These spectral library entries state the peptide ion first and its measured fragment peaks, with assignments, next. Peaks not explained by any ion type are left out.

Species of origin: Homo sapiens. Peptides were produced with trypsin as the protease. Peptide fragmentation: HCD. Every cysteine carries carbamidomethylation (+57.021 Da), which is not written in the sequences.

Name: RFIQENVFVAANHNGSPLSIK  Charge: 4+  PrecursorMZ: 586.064
[102.055,17](immonium E)  [110.071,14](immonium H)
[120.081,94](immonium F)  [129.102,16](y1-H2O)
[130.086,16](y1-NH3)  [147.112,33](y1)
[171.112,9](internal-VA)  [219.149,28](internal-VF-CO)
[242.149,13](internal-IQ)  [247.143,19](internal-VF)
[260.196,16](y2)  [273.163,10](b4++)
[318.181,9](y9+++)  [347.228,15](y3)
[389.265,16](a3)  [417.259,49](b3)
[444.239,10](b7++)  [476.763,15](y9++)
[533.786,9](y10++)  [545.319,74](b4)
[557.364,21](y5)  [569.302,12](y11++)
[596.310,9](y12-NH3++)  [604.821,44](y12++)
[646.366,11](a5)  [654.355,34](y13++)
[674.360,49](b5)  [701.418,18](y7)
[727.888,29](y14++)  [760.407,14](a6)
[771.375,9](b6-NH3)  [788.403,100](b6)
[815.461,26](y8)  [859.476,30](a7)
[887.470,34](b7)  [952.517,12](y9)
[1034.543,9](b8)
Certainty: 99%

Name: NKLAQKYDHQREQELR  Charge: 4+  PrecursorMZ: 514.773
[101.071,15](immonium Q)  [136.076,15](immonium Y)
[175.119,29](y1)  [226.118,37](b2-NH3)
[243.146,18](b2)  [288.203,33](y2)
[356.231,15](b3)  [481.260,15](b8++)
[510.516,57](precursor-NH3++++)  [510.767,65](precursor-NH3++++ isotope)
[548.287,70](y8++)  [567.620,53](y13+++)
[605.315,100](y14+++)  [605.796,39](y9++)
[648.019,17](y15+++)  [687.331,82](y10++)
[751.378,49](y11++)  [815.411,19](y12++)
[850.931,26](y13++)
Certainty: 99%

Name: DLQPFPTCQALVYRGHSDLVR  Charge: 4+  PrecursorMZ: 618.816
[101.071,43](immonium Q)  [110.071,15](immonium H)
[120.081,57](immonium F)  [133.043,6](immonium C(cam))
[136.075,7](immonium Y)  [171.112,11](internal-PT-CO)
[175.118,15](y1)  [185.164,6](internal-LV-CO)
[199.107,8](internal-PT)  [201.123,90](a2)
[213.159,11](internal-LV)  [217.133,56](internal-PF-CO)
[229.117,28](b2)  [245.127,16](internal-PF)
[357.175,9](b3)  [387.270,18](y3)
[551.790,8](y9++)  [601.324,18](y10++)
[624.655,26](y16+++)  [624.989,33](y16+++ isotope)
[657.865,21](y11++)  [693.384,26](y12++)
[757.413,17](y13++)  [783.409,7](y7)
[837.428,29](y14++)  [887.951,30](y15++)
[888.453,38](y15++ isotope)  [927.472,10](y16-H2O++)
[936.478,100](y16++)  [1010.011,8](y17++)
[1010.514,14](y17++ isotope)
Certainty: 99%

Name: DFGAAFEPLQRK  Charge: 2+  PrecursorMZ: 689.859
[120.081,21](immonium F)  [129.101,10](y1-H2O)
[147.112,17](y1)  [235.106,83](a2)
[263.103,30](b2)  [303.214,10](y2)
[320.121,82](b3)  [391.157,41](b4)
[431.270,22](y3)  [462.199,17](b5)
[641.407,100](y5)  [770.448,49](y6)
[917.517,53](y7)  [988.549,63](y8)
[1059.602,24](y9)  [1116.608,59](y10)
Certainty: 99%

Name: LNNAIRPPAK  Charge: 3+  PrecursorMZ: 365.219
[129.102,57](y1-H2O)  [130.086,57](y1-NH3)
[147.113,64](y1)  [211.107,15](b2-NH3)
[218.149,11](y2)  [228.134,36](b2)
[300.129,10](internal-NNA)  [341.223,33](y6++)
[376.742,15](y7++)  [412.253,37](y4)
[425.252,31](y8-NH3++)  [433.763,45](y8++)
[482.269,100](y9-NH3++)  [490.785,42](y9++)
[568.351,57](y5)  [681.440,64](y6)
[752.473,59](y7)
Certainty: 99%